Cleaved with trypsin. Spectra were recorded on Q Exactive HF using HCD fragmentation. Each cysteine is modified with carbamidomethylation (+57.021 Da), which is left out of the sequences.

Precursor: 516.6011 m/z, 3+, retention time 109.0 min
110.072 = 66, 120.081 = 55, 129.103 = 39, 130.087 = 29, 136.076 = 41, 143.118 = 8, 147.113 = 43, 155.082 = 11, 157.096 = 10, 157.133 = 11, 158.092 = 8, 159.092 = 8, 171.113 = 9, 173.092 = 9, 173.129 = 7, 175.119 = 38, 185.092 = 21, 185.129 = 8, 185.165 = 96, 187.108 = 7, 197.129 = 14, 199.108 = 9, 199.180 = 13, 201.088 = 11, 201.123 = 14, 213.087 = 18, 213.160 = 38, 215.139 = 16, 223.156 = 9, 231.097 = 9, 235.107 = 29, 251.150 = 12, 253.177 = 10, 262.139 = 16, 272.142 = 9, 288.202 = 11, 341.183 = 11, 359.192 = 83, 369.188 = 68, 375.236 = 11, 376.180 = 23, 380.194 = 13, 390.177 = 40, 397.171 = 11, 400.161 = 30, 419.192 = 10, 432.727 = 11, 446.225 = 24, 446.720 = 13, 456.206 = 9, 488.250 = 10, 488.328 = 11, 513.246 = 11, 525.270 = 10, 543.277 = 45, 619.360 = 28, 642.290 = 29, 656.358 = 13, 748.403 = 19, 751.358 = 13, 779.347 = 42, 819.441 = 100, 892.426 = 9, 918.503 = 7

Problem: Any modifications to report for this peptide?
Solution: No reportable modification.

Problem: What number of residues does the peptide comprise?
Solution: It contains 13 residues.

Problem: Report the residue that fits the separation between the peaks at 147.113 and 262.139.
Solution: For a gap of 115.026, the match is aspartate (D), with residue mass 115.027.

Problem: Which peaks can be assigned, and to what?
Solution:
  359.192 y3
  110.072 imm. H
  120.081 imm. F
  543.277 y5
  147.113 y1
  779.347 b6
  390.177 b6(2+)
  129.103 y1-18
  400.161 b3
  642.290 b5
  130.087 y1-17
  235.107 a2
  446.225 y4
  185.092 int. PS
  213.087 int. PD
  262.139 y2
  380.194 int. HIE
  656.358 y6
  446.720 b7(2+)
  251.150 int. HI
  513.246 b4
  341.183 y3-18
  397.171 int. PSPD
  525.270 y5-18
  157.096 int. PS-28
  272.142 y5(2+)
  892.426 b7
  223.156 int. HI-28

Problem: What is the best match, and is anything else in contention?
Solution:
  DFHIEHLLPSPDK (very high, 99%)